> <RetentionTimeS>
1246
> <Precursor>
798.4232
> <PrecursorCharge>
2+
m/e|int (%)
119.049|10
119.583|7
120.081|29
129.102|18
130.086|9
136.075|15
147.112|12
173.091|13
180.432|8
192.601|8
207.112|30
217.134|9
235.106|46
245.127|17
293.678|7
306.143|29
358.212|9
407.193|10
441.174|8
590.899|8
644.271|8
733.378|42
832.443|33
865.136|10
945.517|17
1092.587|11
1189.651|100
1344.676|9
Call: SFATPFLVATDIASR (confidence 0.90)
Modified residues: none; Intensity explained: 69%; Bonds covered: 5 of 14; Protein: Probable ATP-dependent RNA helicase ddx3 (ddx3, Q54QS3); Protein's organism: Dictyostelium discoideum; Order not shown by the fragments: S1-F2, P5-L7, A9-R15
Labelled peaks: 1189.651 is y11, 235.106 is b2, 733.378 is y7, 832.443 is y8, 207.112 is a2, 306.143 is b3, 120.081 is immonium F, 245.127 is int(PF), 173.091 is int(AT), 407.193 is b4, 358.212 is int(PFL), 217.134 is int(PF-CO)

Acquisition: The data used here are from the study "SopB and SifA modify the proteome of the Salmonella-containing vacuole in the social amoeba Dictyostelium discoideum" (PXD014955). Species listed for the study: Dictyostelium discoideum and Salmonella enterica subsp. enterica serovar Typhimurium str. 14028S. Recorded for this sample: fraction: gel slice 4. Cleaved with trypsin. Instrument and fragmentation method: Q Exactive, HCD.